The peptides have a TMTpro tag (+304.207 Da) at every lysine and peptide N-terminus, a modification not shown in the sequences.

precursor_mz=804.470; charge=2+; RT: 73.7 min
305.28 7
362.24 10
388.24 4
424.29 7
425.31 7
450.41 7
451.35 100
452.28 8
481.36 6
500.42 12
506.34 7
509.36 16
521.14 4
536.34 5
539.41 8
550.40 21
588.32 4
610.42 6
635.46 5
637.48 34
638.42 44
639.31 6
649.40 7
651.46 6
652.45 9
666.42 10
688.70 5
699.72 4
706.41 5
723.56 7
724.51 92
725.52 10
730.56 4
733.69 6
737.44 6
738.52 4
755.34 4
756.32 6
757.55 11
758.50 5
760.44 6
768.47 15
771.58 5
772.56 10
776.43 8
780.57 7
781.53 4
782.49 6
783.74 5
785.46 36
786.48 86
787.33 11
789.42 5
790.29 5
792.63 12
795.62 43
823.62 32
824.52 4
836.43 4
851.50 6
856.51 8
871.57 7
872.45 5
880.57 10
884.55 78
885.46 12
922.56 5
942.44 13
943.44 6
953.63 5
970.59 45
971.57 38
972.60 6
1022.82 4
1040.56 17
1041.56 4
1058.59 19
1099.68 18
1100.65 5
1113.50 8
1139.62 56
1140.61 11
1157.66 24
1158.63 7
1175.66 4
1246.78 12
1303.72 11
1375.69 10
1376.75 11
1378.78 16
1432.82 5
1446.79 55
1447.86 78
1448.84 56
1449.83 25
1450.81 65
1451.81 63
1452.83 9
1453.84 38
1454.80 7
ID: GFEFVSSVK (confident, 99%)
Modified residues: only the fixed ones; Elemental formula: C63[13C]14H120N12[15N]4O20; Calculated monoisotopic mass: 1606.9216 Da; Share of listed intensity explained: 46%; Cleavages seen: 8 of 8; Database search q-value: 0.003; Organism: Drosophila melanogaster; Precursor neutral mass: 1606.925 Da; Order not shown by the fragments: none
Peak identities: {"362.24": "b1", "451.35": "y1", "452.28": "y1 isotope", "481.36": "a2", "509.36": "b2", "550.40": "y2", "610.42": "a3", "637.48": "y3", "638.42": "b3", "639.31": "b3 isotope", "706.41": "y4-18", "724.51": "y4", "725.52": "y4 isotope", "785.46": "b4", "795.62": "precursor-18^2", "823.62": "y5", "824.52": "y5 isotope", "856.51": "a5", "884.55": "b5", "885.46": "b5 isotope", "970.59": "y6", "1040.56": "b7-18", "1041.56": "b7-18 isotope", "1058.59": "b7", "1099.68": "y7", "1100.65": "y7 isotope", "1139.62": "b8-18", "1140.61": "b8-18 isotope", "1157.66": "b8", "1158.63": "b8 isotope", "1246.78": "y8"}

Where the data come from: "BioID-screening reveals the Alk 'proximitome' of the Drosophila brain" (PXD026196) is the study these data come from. Origin (species): Drosophila melanogaster. Experimental condition: material: larval brain; extract: streptavidin pull-down of biotinylated proteins. The protein sample was treated with trypsin for digestion. Acquired on Orbitrap Fusion Lumos with CID. Fragment m/z values are accurate only to about 0.5.